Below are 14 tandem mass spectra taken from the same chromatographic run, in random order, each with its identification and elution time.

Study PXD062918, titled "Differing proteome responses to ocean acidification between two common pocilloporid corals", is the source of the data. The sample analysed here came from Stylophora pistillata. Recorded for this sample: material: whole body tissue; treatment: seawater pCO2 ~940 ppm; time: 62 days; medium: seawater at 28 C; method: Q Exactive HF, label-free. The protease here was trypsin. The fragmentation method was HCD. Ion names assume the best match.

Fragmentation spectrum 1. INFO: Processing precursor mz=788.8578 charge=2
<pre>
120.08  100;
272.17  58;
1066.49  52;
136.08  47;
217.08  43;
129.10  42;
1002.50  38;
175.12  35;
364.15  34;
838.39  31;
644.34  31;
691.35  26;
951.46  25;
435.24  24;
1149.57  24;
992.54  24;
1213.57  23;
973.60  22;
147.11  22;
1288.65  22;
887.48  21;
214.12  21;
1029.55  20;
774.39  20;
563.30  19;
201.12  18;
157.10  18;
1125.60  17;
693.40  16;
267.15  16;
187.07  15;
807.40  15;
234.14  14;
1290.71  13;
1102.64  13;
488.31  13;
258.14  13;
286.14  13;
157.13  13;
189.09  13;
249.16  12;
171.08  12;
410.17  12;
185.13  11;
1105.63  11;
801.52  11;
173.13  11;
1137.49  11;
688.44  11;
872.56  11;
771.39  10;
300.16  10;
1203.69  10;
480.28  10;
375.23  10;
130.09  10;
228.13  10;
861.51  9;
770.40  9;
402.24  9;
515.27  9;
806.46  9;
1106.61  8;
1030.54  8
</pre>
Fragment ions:
175.12 y_1 +R
272.17 y_2 +P
435.24 y_3 +Y
563.30 y_4 +Q
691.35 y_5 +Q
838.39 y_6 +M[Oxidation]
951.46 y_7 +L
1066.49 y_8 +D
1213.57 y_9 +F
217.08 b_2 +TD
364.15 b_3 +F
774.39 y_6-CH4SO
1002.50 y_8-CH4SO
1149.57 y_9-CH4SO
189.09 a_2
410.17 int(DFF)
120.08 immonium F
136.08 immonium Y
Candidate: TDFFDLM[Oxidation]QQYPR
P(correct): 99%
RT: 52.5 min

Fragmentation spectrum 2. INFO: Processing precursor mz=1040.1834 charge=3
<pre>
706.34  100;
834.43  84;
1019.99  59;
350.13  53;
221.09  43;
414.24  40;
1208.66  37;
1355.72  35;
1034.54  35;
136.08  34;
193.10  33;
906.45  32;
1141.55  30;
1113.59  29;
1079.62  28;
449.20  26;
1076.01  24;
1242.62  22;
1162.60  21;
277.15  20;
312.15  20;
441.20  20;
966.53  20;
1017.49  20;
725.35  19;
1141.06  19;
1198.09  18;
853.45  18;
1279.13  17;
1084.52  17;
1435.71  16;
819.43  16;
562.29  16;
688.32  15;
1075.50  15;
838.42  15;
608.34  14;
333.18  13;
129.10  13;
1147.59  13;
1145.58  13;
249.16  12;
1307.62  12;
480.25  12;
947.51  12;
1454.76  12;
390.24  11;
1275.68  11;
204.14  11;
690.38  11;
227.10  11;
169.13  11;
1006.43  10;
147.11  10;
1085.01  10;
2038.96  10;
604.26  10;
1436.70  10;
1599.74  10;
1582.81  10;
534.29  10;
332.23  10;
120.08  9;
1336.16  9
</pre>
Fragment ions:
147.11 y_1 +K
332.23 y_3 +GK
608.34 y_5 +FE
834.43 y_7 +PE
947.51 y_8 +L
1034.54 y_9 +S
1162.60 y_10 +Q
1275.68 y_11 +I
1435.71 y_12 +C[Carbamidomethyl]
2038.96 y_17
1019.99 y_17²⁺
1084.52 y_18²⁺ +E
1141.06 y_19²⁺ +I
1279.13 y_21²⁺ +YL
221.09 b_2 +GY
350.13 b_3 +E
449.20 b_4 +V
562.29 b_5 +L
725.35 b_6 +Y
838.42 b_7 +L
129.10 y_1-H2O
1145.58 y_10-NH3
1075.50 y_18-H2O²⁺
1076.01 y_18-NH3²⁺
193.10 a_2
534.29 a_5
227.10 int(EP)
249.16 int(LY-CO)
277.15 int(LY)
312.15 int(PVD)
390.24 int(LYL)
441.20 int(EPVD)
688.32 int(PEFEGK)
120.08 immonium F
136.08 immonium Y
Candidate: GYEVLYLIEPVDEYC[Carbamidomethyl]IQSLPEFEGKK
P(correct): 99%
RT: 73.3 min

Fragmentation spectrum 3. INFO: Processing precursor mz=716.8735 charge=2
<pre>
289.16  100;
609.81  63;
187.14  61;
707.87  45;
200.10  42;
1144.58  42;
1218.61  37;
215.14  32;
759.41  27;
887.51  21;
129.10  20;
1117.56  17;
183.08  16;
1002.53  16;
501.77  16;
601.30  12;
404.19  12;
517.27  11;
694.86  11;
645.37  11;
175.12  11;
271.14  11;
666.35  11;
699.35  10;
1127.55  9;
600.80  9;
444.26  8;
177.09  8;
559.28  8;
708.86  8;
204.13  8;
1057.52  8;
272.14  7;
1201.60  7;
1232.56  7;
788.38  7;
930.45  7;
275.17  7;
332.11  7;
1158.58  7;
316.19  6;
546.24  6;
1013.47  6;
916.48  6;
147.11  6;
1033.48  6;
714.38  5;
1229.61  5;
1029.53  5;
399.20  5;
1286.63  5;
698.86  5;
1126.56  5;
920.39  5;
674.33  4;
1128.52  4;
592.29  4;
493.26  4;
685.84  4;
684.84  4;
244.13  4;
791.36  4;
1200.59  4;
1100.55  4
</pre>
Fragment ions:
175.12 y_1 +R
289.16 y_2 +N
404.19 y_3 +D
517.27 y_4 +L
645.37 y_5 +K
759.41 y_6 +N
887.51 y_7 +K
444.26 y_7²⁺
1002.53 y_8 +D
501.77 y_8²⁺
1117.56 y_9 +D
559.28 y_9²⁺
1218.61 y_10 +T
609.81 y_10²⁺
666.35 y_11²⁺ +L
215.14 b_2 +TL
316.19 b_3 +T
546.24 b_5 +DD
674.33 b_6 +K
788.38 b_7 +N
1144.58 b_10 +KLD
272.14 y_2-NH3
493.26 y_8-NH3²⁺
1200.59 y_10-H2O
600.80 y_10-H2O²⁺
601.30 y_10-NH3²⁺
187.14 a_2
707.87 precursor-H2O²⁺
244.13 int(DK)
332.11 int(TDD)
Candidate: TLTDDKNKLDNR
P(correct): 99%
RT: 5.5 min

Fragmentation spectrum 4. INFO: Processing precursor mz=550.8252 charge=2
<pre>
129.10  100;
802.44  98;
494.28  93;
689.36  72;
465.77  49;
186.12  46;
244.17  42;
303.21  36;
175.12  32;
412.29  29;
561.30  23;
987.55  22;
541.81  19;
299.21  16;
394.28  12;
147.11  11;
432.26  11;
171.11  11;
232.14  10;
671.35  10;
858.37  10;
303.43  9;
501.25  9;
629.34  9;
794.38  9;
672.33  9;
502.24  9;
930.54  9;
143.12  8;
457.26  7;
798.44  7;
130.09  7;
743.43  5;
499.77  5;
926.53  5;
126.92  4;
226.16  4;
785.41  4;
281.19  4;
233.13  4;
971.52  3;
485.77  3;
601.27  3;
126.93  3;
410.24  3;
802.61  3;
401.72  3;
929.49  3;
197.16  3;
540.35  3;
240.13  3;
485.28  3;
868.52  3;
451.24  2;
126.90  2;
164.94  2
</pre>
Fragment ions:
175.12 y_1 +R
303.21 y_2 +K
432.26 y_3 +E
561.30 y_4 +E
689.36 y_5 +Q
802.44 y_6 +L
401.72 y_6²⁺
930.54 y_7 +K
465.77 y_7²⁺
987.55 y_8 +G
494.28 y_8²⁺
171.11 b_2 +IG
299.21 b_3 +K
412.29 b_4 +L
540.35 b_5 +Q
798.44 b_7 +EE
926.53 b_8 +K
671.35 y_5-H2O
672.33 y_5-NH3
785.41 y_6-NH3
457.26 y_7-NH3²⁺
485.28 y_8-H2O²⁺
485.77 y_8-NH3²⁺
281.19 b_3-H2O
394.28 b_4-H2O
143.12 a_2
186.12 int(GK)
Candidate: IGKLQEEKR
P(correct): 99%
RT: 1.3 min

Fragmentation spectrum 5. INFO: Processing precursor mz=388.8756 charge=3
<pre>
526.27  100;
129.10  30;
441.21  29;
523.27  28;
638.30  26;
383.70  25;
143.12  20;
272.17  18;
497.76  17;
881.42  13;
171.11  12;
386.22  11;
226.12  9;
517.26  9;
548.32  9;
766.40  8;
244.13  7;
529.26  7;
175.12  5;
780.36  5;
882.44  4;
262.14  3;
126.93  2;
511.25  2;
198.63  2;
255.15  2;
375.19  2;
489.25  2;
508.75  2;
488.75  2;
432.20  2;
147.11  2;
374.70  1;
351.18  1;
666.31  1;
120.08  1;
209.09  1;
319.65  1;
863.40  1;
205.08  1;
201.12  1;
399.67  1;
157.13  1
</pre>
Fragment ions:
175.12 y_1 +R
272.17 y_2 +P
386.22 y_3 +N
523.27 y_4 +H
262.14 y_4²⁺
638.30 y_5 +D
319.65 y_5²⁺
766.40 y_6 +K
383.70 y_6²⁺
881.42 y_7 +D
441.21 y_7²⁺
497.76 y_8²⁺ +L
526.27 y_9²⁺ +G
171.11 b_2 +IG
255.15 y_2-NH3
374.70 y_6-H2O²⁺
375.19 y_6-NH3²⁺
432.20 y_7-H2O²⁺
488.75 y_8-H2O²⁺
489.25 y_8-NH3²⁺
517.26 y_9-H2O²⁺
143.12 a_2
244.13 int(DK)
Candidate: IGLDKDHNPR
P(correct): 99%
RT: 4.8 min

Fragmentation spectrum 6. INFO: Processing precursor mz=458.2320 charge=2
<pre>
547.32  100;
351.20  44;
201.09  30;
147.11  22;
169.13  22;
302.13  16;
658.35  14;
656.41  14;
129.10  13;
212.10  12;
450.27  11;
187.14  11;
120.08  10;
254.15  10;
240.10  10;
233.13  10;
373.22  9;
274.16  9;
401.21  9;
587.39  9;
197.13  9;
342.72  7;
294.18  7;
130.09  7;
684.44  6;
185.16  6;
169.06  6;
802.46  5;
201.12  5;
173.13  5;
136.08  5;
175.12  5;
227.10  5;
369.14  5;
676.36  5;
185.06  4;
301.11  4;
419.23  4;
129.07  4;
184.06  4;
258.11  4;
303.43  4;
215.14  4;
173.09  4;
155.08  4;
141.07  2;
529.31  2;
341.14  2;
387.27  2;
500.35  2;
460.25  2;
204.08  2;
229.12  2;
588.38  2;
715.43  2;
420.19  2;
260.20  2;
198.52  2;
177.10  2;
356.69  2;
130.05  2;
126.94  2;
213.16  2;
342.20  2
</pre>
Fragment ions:
147.11 y_1 +K
294.18 y_2 +F
351.20 y_3 +G
450.27 y_4 +V
547.32 y_5 +P
274.16 y_5²⁺
676.36 y_6 +E
169.06 b_2 +[Gln->pyro-Glu]-QG
240.10 b_3 +A
369.14 b_4 +E
129.10 y_1-H2O
130.09 y_1-NH3
658.35 y_6-H2O
141.07 a_2
212.10 a_3
341.14 a_4
129.07 int(GA)
169.13 int(PV-CO)
173.09 int(AE-CO)
197.13 int(PV)
201.09 int(AE)
227.10 int(EP)
254.15 int(PVG)
258.11 int(GAE)
401.21 int(PVGF)
120.08 immonium F
Candidate: [Gln->pyro-Glu]-QGAEPVGFK
P(correct): 99%
RT: 31.9 min

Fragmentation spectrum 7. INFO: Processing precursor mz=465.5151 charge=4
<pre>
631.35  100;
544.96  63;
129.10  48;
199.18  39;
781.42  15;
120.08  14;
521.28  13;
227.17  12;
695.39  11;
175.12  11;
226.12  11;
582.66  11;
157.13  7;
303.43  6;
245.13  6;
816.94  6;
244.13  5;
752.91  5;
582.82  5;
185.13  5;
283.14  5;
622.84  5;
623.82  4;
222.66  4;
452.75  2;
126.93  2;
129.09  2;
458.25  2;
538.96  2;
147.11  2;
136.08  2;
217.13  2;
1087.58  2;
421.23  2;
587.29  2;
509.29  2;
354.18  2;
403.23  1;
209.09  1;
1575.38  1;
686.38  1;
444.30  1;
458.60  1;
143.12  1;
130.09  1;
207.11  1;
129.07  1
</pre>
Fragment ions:
175.12 y_1 +R
444.30 y_3 +LR
222.66 y_3²⁺
452.75 y_7²⁺
509.29 y_8²⁺ +I
582.82 y_9²⁺ +F
631.35 y_10²⁺ +P
421.23 y_10³⁺
695.39 y_11²⁺ +K
752.91 y_12²⁺ +D
781.42 y_13²⁺ +G
521.28 y_13³⁺
816.94 y_14²⁺ +A
544.96 y_14³⁺
582.66 y_15³⁺ +L
227.17 b_2 +IL
622.84 y_10-NH3²⁺
686.38 y_11-H2O²⁺
199.18 a_2
129.07 int(AG)
157.13 int(LA-CO)
185.13 int(LA)
217.13 int(PF-CO)
244.13 int(DK)
245.13 int(PF)
120.08 immonium F
Candidate: ILAGDKPFITTEELRR
P(correct): 99%
RT: 60.5 min

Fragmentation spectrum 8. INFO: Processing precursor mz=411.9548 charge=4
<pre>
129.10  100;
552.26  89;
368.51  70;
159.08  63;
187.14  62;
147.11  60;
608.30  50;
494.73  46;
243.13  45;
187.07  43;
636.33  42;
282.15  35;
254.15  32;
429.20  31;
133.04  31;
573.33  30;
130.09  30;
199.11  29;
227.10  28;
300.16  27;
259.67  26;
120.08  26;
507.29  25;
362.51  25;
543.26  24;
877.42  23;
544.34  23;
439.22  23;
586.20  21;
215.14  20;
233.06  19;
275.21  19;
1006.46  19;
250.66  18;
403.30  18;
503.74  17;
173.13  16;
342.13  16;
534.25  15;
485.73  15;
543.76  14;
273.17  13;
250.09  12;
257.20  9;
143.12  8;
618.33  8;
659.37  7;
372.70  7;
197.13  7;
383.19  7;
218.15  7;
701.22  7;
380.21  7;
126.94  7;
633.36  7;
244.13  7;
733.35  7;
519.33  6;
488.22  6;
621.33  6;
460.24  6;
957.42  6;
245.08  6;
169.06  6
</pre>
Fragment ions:
147.11 y_1 +K
275.21 y_2 +K
403.30 y_3 +K
259.67 y_4²⁺ +D
633.36 y_5 +D
877.42 y_7 +DE
439.22 y_7²⁺
1006.46 y_8 +E
503.74 y_8²⁺
552.26 y_9²⁺ +P
368.51 y_9³⁺
187.07 b_2 +EG
300.16 b_3 +L
429.20 b_4 +E
129.10 y_1-H2O
130.09 y_1-NH3
257.20 y_2-H2O
250.66 y_4-H2O²⁺
372.70 y_6-H2O²⁺
494.73 y_8-H2O²⁺
543.26 y_9-H2O²⁺
543.76 y_9-NH3²⁺
169.06 b_2-H2O
282.15 b_3-H2O
159.08 a_2
199.11 int(PE-CO)
215.14 int(LE-CO)
227.10 int(PE)
243.13 int(LE)
244.13 int(DK)
245.08 int(ED)
342.13 int(PED)
586.20 int(PEDED)
701.22 int(PEDEDD)
Candidate: EGLELPEDEDDKKK
P(correct): 99%
RT: 15.5 min

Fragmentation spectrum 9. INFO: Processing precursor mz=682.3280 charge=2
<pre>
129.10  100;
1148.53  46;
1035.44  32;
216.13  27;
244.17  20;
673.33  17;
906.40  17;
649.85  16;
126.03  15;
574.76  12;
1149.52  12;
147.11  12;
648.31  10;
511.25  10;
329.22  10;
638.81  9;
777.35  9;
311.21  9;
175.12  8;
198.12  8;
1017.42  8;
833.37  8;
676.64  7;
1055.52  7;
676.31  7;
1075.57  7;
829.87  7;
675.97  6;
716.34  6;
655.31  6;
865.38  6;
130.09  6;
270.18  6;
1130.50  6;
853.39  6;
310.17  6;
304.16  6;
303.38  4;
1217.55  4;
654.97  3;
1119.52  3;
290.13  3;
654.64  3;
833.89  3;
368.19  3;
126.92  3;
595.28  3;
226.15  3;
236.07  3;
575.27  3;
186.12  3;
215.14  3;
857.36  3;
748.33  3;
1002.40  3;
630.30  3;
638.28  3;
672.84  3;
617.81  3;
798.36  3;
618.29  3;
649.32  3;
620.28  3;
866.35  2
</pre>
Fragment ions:
147.11 y_1 +K
310.17 y_2 +Y
511.25 y_4 +SN
648.31 y_5 +H
777.35 y_6 +E
906.40 y_7 +E
1035.44 y_8 +E
1148.53 y_9 +L
574.76 y_9²⁺
638.81 y_10²⁺ +K
216.13 b_2 +SK
329.22 b_3 +L
716.34 b_6 +EEE
853.39 b_7 +H
1217.55 b_10 +SNY
129.10 y_1-H2O
130.09 y_1-NH3
630.30 y_5-H2O
1017.42 y_8-H2O
1130.50 y_9-H2O
198.12 b_2-H2O
311.21 b_3-H2O
673.33 precursor-H2O²⁺
Candidate: SKLEEEHSNYK
P(correct): 99%
RT: 1.1 min

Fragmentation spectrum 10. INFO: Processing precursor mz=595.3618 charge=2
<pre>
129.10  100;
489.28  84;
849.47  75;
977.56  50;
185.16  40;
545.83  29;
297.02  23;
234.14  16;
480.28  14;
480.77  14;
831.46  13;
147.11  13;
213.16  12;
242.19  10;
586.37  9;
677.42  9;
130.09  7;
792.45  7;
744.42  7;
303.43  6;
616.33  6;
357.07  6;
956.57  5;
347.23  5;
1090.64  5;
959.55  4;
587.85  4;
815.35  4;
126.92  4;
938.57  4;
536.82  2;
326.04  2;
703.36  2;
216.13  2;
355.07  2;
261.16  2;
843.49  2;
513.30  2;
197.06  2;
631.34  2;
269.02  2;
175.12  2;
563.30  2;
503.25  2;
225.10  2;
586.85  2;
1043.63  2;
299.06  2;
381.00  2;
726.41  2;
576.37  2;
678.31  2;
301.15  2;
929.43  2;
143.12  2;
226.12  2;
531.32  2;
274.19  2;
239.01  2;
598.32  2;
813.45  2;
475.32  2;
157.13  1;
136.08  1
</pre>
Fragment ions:
147.11 y_1 +K
234.14 y_2 +S
347.23 y_3 +L
475.32 y_4 +K
576.37 y_5 +T
677.42 y_6 +T
792.45 y_7 +D
849.47 y_8 +G
977.56 y_9 +K
489.28 y_9²⁺
1090.64 y_10 +L
545.83 y_10²⁺
213.16 b_2 +VL
513.30 b_5 +KGD
843.49 b_8 +TTK
956.57 b_9 +L
1043.63 b_10 +S
129.10 y_1-H2O
130.09 y_1-NH3
216.13 y_2-H2O
831.46 y_8-H2O
959.55 y_9-H2O
480.28 y_9-H2O²⁺
480.77 y_9-NH3²⁺
536.82 y_10-H2O²⁺
938.57 b_9-H2O
185.16 a_2
586.85 precursor-NH3²⁺
242.19 int(LK)
301.15 int(KGD)
Candidate: VLKGDTTKLSK
P(correct): 99%
RT: 3.8 min

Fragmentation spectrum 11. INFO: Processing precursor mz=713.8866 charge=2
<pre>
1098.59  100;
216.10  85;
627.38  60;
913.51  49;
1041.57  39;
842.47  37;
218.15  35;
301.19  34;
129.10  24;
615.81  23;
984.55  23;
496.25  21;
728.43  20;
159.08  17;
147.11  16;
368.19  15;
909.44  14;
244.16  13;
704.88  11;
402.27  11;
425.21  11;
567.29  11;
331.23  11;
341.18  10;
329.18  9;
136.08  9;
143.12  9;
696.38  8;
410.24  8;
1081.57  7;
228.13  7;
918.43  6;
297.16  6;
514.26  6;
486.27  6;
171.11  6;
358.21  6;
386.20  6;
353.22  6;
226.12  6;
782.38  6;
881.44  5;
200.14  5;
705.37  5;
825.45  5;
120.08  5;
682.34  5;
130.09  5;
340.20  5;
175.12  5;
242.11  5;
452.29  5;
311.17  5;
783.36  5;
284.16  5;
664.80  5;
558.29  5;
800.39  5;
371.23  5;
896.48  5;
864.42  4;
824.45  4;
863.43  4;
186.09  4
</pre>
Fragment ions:
147.11 y_1 +K
218.15 y_2 +A
331.23 y_3 +I
402.27 y_4 +A
627.38 y_6 +PQ
728.43 y_7 +T
842.47 y_8 +N
913.51 y_9 +A
984.55 y_10 +A
1041.57 y_11 +G
1098.59 y_12 +G
159.08 b_2 +TG
216.10 b_3 +G
329.18 b_4 +L
386.20 b_5 +G
514.26 b_7 +GA
800.39 b_10 +ANT
129.10 y_1-H2O
130.09 y_1-NH3
200.14 y_2-H2O
825.45 y_8-NH3
896.48 y_9-NH3
1081.57 y_12-NH3
311.17 b_4-H2O
368.19 b_5-H2O
425.21 b_6-H2O
496.25 b_7-H2O
567.29 b_8-H2O
782.38 b_10-H2O
783.36 b_10-NH3
301.19 a_4
358.21 a_5
486.27 a_7
704.88 precursor-H2O²⁺
705.37 precursor-NH3²⁺
143.12 int(GL-CO)
171.11 int(GL)
186.09 int(AN)
226.12 int(PQ)
228.13 int(GGL)
297.16 int(PQA)
410.24 int(PQAI)
Candidate: TGGLGGAANTPQAIAK
P(correct): 99%
RT: 21.8 min

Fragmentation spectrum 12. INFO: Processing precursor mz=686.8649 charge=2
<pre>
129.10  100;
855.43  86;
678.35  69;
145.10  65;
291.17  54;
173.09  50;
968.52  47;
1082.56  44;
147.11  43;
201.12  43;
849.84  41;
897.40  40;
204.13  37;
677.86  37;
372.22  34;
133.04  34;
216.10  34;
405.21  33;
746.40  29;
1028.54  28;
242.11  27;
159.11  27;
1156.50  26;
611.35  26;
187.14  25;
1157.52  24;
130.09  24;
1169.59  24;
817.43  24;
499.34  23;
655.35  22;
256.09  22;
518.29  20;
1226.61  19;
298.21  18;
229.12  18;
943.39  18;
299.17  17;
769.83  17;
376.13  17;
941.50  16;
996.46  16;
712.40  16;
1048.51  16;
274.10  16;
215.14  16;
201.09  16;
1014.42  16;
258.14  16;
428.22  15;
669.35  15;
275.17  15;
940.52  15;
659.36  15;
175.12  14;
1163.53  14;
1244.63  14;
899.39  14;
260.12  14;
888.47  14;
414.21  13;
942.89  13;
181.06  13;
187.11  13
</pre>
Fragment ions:
147.11 y_1 +K
204.13 y_2 +G
291.17 y_3 +S
405.21 y_4 +N
518.29 y_5 +I
414.21 b_3 +RQE
655.35 b_5 +IQ
855.43 b_7 +AE
428.22 b_7²⁺
968.52 b_8 +I
1082.56 b_9 +N
1169.59 b_10 +S
1226.61 b_11 +G
129.10 y_1-H2O
130.09 y_1-NH3
187.11 y_2-NH3
941.50 y_9-H2O
940.52 a_8
677.86 precursor-H2O²⁺
678.35 precursor-NH3²⁺
Candidate: RQEIQAEINSGK
P(correct): 99%
RT: 8.9 min

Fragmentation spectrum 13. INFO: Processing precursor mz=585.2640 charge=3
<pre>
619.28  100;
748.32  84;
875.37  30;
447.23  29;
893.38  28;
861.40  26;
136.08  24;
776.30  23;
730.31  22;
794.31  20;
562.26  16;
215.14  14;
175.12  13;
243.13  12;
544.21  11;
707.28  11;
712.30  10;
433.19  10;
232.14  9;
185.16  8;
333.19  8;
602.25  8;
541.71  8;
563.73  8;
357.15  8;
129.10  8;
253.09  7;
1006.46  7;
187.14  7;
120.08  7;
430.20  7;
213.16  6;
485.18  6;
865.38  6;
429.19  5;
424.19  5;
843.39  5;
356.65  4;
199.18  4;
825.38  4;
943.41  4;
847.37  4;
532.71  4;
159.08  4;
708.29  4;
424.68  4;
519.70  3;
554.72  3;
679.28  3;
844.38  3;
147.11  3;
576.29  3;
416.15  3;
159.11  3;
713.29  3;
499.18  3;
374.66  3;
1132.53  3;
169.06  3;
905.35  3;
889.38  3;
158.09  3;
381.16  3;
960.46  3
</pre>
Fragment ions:
175.12 y_1 +R
232.14 y_2 +G
333.19 y_3 +T
447.23 y_4 +N
562.26 y_5 +D
619.28 y_6 +G
748.32 y_7 +E
861.40 y_8 +L
429.19 b_3 +YQH
544.21 b_4 +D
707.28 b_5 +Y
794.31 b_6 +S
893.38 b_7 +V
1006.46 b_8 +L
158.09 y_1-NH3
430.20 y_4-NH3
602.25 y_6-NH3
730.31 y_7-H2O
843.39 y_8-H2O
844.38 y_8-NH3
776.30 b_6-H2O
875.37 b_7-H2O
865.38 a_7
159.08 int(TG)
185.16 int(VL-CO)
213.16 int(VL)
215.14 int(LE-CO)
243.13 int(LE)
253.09 int(HD)
416.15 int(HDY)
136.08 immonium Y
Candidate: YQHDYSVLEGDNTGR
P(correct): 99%
RT: 19.5 min

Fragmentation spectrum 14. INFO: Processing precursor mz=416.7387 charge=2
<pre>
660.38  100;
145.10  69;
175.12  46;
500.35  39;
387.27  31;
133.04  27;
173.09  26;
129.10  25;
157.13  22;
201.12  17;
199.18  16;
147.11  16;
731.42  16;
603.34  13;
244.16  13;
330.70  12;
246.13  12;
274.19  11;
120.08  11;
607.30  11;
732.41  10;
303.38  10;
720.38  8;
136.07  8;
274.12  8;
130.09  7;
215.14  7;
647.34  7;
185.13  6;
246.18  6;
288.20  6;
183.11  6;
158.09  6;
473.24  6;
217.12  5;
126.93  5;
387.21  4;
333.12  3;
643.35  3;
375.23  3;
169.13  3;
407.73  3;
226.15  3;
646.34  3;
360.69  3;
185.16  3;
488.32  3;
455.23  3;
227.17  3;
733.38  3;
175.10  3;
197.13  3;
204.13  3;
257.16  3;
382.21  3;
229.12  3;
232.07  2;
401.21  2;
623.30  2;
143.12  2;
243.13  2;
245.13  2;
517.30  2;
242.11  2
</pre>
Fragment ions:
175.12 y_1 +R
274.19 y_2 +V
387.27 y_3 +L
500.35 y_4 +L
660.38 y_5 +C[Carbamidomethyl]
330.70 y_5²⁺
731.42 y_6 +A
173.09 b_2 +TA
333.12 b_3 +C[Carbamidomethyl]
158.09 y_1-NH3
257.16 y_2-NH3
643.35 y_5-NH3
145.10 a_2
407.73 precursor-H2O²⁺
199.18 int(LL-CO)
227.17 int(LL)
232.07 int(AC[Carbamidomethyl])
246.13 int(C[Carbamidomethyl]L-CO)
274.12 int(C[Carbamidomethyl]L)
133.04 immonium C(cam)
Candidate: TAC[Carbamidomethyl]LLVR
P(correct): 99%
RT: 21.1 min